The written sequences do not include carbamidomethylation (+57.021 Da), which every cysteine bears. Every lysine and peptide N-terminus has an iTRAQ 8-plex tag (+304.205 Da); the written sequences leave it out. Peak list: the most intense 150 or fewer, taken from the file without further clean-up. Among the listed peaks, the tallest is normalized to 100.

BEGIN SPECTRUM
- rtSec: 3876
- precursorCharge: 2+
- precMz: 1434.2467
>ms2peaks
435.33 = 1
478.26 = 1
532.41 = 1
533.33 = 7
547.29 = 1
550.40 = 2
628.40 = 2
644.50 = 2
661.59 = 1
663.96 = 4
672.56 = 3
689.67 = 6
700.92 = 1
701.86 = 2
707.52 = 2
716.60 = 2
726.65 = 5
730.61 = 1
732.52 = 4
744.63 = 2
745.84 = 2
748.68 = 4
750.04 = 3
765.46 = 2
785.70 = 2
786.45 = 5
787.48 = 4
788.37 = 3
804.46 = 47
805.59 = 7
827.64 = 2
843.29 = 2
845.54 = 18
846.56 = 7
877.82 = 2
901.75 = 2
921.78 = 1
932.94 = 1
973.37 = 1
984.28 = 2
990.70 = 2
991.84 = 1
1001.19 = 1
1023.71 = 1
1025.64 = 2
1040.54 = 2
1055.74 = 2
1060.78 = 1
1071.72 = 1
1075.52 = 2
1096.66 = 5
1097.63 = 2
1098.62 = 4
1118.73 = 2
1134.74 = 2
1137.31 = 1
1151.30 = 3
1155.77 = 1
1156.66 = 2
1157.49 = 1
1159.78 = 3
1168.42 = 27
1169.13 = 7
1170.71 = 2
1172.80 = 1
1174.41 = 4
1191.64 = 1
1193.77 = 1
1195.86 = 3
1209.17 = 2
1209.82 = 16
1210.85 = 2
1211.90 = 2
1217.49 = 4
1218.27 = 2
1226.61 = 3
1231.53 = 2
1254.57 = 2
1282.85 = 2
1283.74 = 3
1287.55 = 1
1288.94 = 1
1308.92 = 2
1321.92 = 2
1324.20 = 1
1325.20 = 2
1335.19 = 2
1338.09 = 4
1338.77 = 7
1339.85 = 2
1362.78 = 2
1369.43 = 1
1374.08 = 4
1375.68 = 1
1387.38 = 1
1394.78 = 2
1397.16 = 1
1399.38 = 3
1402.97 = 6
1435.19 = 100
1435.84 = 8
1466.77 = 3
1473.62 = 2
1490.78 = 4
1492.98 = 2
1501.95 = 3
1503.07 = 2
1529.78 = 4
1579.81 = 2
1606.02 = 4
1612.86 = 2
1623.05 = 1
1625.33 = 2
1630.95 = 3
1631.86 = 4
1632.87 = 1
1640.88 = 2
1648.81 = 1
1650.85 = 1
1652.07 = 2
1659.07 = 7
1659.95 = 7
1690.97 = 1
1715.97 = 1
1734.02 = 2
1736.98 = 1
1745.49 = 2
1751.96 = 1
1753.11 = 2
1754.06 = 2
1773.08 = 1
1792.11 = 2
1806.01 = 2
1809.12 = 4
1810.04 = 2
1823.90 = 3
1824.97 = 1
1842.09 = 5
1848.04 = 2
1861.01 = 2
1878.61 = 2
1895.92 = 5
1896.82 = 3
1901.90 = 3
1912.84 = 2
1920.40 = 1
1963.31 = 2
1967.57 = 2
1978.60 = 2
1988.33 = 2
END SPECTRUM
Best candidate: LDRDPASGTALQEISFW(diox)LNLER
Confidence in the match: 85%
Lower-ranked matches: n/a
Modified residues: dioxidation on W17
Theoretical neutral mass: 2866.4768 Da
Mass error: +0.7 ppm
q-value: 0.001
Neutral mass: 2866.479 Da
Fragment annotation: 644.50 -> y(5); 1096.66 -> y(8); 1209.82 -> y(9); 1338.77 -> y(10); 1466.77 -> y(11); 1650.85 -> y(13); 1751.96 -> y(14); 1809.12 -> y(15); 1895.92 -> y(16); 1168.42 -> y(20) 2+; 533.33 -> b(2); 689.67 -> b(3); 804.46 -> b(4); 901.75 -> b(5); 1529.78 -> b(12); 1659.07 -> b(13); 1169.13 -> b(18) 2+; 845.54 -> y(6)-NH3; 1734.02 -> y(14)-H2O; 672.56 -> b(3)-NH3; 786.45 -> b(4)-H2O; 1098.62 -> b(8)-H2O; 1640.88 -> b(13)-H2O; 1842.09 -> b(15)-NH3; 661.59 -> a(3); 805.59 -> b(4) isotope; 846.56 -> y(6)-NH3 isotope; 1097.63 -> y(8) isotope; 1210.85 -> y(9) isotope; 1339.85 -> y(10) isotope; 1659.95 -> b(13) isotope; 1753.11 -> y(14) isotope; 1810.04 -> y(15) isotope; 1896.82 -> y(16) isotope

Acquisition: Taxonomy: Rattus rattus. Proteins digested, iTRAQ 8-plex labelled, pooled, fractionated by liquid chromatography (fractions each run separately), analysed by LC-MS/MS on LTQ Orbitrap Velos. Recorded for this sample: material: INS-1E insulinoma cells; strain: INS-1E. Protease used: trypsin. Fragmentation was carried out by CID, with LTQ Orbitrap Velos as the instrument. Fragment m/z values are accurate only to about 0.5.